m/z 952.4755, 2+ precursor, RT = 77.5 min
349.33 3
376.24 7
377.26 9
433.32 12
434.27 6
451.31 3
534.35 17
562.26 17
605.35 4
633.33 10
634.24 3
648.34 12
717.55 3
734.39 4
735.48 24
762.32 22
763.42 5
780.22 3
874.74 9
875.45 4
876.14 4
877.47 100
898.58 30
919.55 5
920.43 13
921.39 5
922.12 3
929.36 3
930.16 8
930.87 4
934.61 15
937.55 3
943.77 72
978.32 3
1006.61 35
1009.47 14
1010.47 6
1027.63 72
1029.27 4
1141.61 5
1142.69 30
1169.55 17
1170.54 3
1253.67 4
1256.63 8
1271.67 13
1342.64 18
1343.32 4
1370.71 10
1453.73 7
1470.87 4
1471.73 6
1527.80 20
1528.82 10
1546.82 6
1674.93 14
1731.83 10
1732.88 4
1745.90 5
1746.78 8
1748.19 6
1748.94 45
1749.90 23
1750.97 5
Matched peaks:
376.24 y1+ +K(+229.16)
433.32 y2+ +G
648.34 y4+ +NT
735.48 y5+ +S
898.58 y6+ +Y
1027.63 y7+ +E
1142.69 y8+ +D
1271.67 y9+ +E
1342.64 y10+ +A
1470.87 y11+ +Q
1527.80 y12+ +G
377.26 b1+ +(+229.16)-F
562.26 b3+ +GQ
633.33 b4+ +A
762.32 b5+ +E
877.47 b6+ +D
1006.61 b7+ +E
1169.55 b8+ +Y
1256.63 b9+ +S
1370.71 b10+ +N
1471.73 b11+ +T
717.55 y5-H2O+
1009.47 y7-H2O+
1253.67 y9-H2O+
349.33 a1+
605.35 a4+
734.39 a5+
1141.61 a8+
534.35 y3+ or a3+
943.77 precursor-H2O++
634.24 b4+ M+1
763.42 b5+ M+1
1170.54 b8+ M+1
Putative peptide: (+229.16)-FGQAEDEYSNTGK(+229.16) [0.99]
PTMs: a TMT 6/10/11-plex tag on the N-terminus and a TMT 6/10/11-plex tag on K13 | Formula: C77[13C]8H128N18[15N]2O29 | Calculated monoisotopic mass: 1902.9365 Da | Intensity explained: 71% | Bond coverage: 12 of 12 | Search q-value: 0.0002 | Source protein: U4/U6 small nuclear ribonucleoprotein Prp31 (PAPYR_12035, A0ABQ8U6K0) | Residues: 213-225 | Species: Paratrimastix pyriformis | Order not shown by the fragments: none

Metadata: organism=Paratrimastix pyriformis. Conditions of this sample: material: cells; tmt channels: differential centrifugation subcellular fractions (LOPIT). The proteins had been digested by trypsin. Instrument = Orbitrap Fusion; fragmentation = CID. Fragment masses are of low resolution, good to about 0.5 m/z.